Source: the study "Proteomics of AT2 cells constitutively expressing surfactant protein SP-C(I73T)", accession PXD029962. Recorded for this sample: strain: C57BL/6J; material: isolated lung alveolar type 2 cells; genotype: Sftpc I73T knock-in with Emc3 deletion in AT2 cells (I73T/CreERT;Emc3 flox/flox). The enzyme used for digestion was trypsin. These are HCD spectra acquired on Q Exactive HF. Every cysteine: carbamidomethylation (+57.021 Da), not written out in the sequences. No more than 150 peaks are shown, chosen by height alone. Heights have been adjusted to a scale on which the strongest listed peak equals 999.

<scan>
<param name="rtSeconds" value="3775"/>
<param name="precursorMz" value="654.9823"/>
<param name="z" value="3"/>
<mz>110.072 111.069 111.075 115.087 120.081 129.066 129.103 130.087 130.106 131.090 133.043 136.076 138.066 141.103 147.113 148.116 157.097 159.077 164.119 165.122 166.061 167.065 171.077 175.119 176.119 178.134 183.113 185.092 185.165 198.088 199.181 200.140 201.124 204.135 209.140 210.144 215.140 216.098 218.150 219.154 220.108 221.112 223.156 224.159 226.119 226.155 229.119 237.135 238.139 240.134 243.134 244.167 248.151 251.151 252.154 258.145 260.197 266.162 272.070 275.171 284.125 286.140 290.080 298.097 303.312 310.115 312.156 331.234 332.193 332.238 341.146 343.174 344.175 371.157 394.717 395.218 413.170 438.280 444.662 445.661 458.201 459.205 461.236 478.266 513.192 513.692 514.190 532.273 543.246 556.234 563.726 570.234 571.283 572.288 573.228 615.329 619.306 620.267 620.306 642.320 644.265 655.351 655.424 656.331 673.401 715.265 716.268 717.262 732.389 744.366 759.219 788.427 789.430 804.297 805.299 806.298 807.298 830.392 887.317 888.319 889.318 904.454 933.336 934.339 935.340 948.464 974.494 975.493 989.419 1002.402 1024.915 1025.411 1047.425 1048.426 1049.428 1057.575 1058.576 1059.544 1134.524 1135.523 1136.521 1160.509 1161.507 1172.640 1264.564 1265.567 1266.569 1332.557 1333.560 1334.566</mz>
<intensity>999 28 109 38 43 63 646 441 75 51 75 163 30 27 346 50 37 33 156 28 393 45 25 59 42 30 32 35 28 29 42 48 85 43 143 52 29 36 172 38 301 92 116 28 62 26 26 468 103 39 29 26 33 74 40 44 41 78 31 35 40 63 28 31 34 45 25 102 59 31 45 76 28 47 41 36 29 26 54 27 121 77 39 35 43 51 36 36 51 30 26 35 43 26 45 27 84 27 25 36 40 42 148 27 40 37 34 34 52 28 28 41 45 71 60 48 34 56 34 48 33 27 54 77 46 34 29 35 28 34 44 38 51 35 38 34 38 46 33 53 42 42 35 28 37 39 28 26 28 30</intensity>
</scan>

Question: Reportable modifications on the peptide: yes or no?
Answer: No reportable modification.

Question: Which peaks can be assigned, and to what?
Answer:
  129.103 y(1)-H2O+
  130.087 y(1)-NH3+
  130.106 y(1)-H2O+ isotope
  131.090 y(1)-NH3+ isotope
  147.113 y(1)+
  148.116 y(1)+ isotope
  157.097 a(2)+
  185.092 b(2)+
  204.135 y(2)+
  258.145 y(3)-NH3+
  275.171 y(3)+
  332.193 y(4)+
  371.157 b(4)+
  461.236 y(5)+
  532.273 y(6)+
  619.306 y(7)+
  620.306 y(7)+ isotope
  732.389 y(8)+
  744.366 y(17)-H2O++
  948.464 y(10)+

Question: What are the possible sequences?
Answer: SPADSLSSAAGASELSAEGAGK 99%
Likely co-fragmented peptide: VHKECCHGDLLECADDRADLAK, charge 4, m/z 653.80; its peaks: y(2)+ 218.150, b(2)+ 237.135, y(3)+ 331.234, y(6)+ 673.401, y(7)+ 788.427, y(9)+ 974.494, y(10)+ 1134.524